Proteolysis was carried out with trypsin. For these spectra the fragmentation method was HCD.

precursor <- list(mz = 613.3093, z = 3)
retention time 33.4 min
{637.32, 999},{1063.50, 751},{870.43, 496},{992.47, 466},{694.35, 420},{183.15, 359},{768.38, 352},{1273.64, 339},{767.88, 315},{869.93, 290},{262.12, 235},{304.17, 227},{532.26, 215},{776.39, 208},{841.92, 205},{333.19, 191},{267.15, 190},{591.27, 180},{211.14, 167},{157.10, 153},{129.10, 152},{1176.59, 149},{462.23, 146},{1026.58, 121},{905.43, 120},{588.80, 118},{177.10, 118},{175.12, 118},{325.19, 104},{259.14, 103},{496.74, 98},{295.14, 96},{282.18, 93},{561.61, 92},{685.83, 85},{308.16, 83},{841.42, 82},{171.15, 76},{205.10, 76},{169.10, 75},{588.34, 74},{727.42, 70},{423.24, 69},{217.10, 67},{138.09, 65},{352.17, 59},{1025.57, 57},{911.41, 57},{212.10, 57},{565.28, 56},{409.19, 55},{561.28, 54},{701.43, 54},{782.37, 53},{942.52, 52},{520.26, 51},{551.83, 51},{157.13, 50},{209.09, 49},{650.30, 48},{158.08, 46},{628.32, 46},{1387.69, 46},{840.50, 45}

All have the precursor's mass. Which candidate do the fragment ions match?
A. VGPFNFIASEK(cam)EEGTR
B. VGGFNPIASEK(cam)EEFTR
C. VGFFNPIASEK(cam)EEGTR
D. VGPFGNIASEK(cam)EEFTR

Final answer: C, VGFFNPIASEK(cam)EEGTR. Matched ions (b and y): 15 for A, 5 for B, 22 for C and 5 for D.

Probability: 90%
Fragment annotation:
a(2) 129.10
b(2) 157.10
y(1) 175.12
internal GF-CO 177.10
internal PI-CO 183.15
internal GF 205.10
internal PI 211.14
internal NP 212.10
internal FN 262.12
internal FF-CO 267.15
internal PIA 282.18
internal FF 295.14
b(3) 304.17
internal NPI 325.19
y(3) 333.19
internal GFF 352.17
internal FFN 409.19
y(4) 462.23
y(8) 2+ 496.74
y(9) 2+ 532.26
y(14) 3+ 561.28
y(14) 3+ isotope 561.61
b(5) 565.28
y(10) 2+ 588.80
y(5) 591.27
y(11)-H2O 2+ 628.32
y(11) 2+ 637.32
y(12)-NH3 2+ 685.83
y(12) 2+ 694.35
y(13) 2+ 767.88
y(13) 2+ isotope 768.38
y(6) 776.39
y(14) 2+ 841.42
y(15) 2+ 869.93
y(15) 2+ isotope 870.43
y(7) 905.43
y(8) 992.47
y(9) 1063.50
y(10) 1176.59
y(11) 1273.64
y(12) 1387.69